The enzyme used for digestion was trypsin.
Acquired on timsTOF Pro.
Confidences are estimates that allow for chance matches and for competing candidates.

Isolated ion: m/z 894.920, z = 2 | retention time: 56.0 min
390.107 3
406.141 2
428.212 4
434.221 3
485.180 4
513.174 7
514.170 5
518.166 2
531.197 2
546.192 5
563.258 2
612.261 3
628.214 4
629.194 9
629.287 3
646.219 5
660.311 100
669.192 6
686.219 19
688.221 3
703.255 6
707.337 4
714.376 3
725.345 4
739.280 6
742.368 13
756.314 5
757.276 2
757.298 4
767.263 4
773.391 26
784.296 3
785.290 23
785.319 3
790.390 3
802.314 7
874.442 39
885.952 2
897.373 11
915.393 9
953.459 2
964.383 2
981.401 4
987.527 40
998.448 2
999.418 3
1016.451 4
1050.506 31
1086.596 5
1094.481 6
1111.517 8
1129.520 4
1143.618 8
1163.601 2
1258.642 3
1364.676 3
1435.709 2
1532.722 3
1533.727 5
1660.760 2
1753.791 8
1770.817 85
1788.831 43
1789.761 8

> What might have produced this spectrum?
QQC[+57.0215]NDGVITLPEC[+57.0215]VR - 99%

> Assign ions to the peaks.
390.107: internal-C[+57.0215]ND
434.221: y3
514.170: b4-NH3
518.166: internal-QC[+57.0215]ND
531.197: b4
563.258: y4
628.214: b5-H2O
629.194: b5-NH3
646.219: b5
660.311: y5
686.219: b6-NH3
703.255: b6
773.391: y6
784.296: b7-H2O
785.290: b7-NH3
802.314: b7
874.442: y7
897.373: b8-H2O
915.393: b8
987.527: y8
998.448: b9-H2O
999.418: b9-NH3
1016.451: b9
1086.596: y9
1111.517: b10-H2O
1129.520: b10
1143.618: y10
1258.642: y11
1532.722: y13
1660.760: y14
1788.831: precursor

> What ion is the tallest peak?
m/z 660.311: y5, the last 5 residues (PECVR), charge 1+.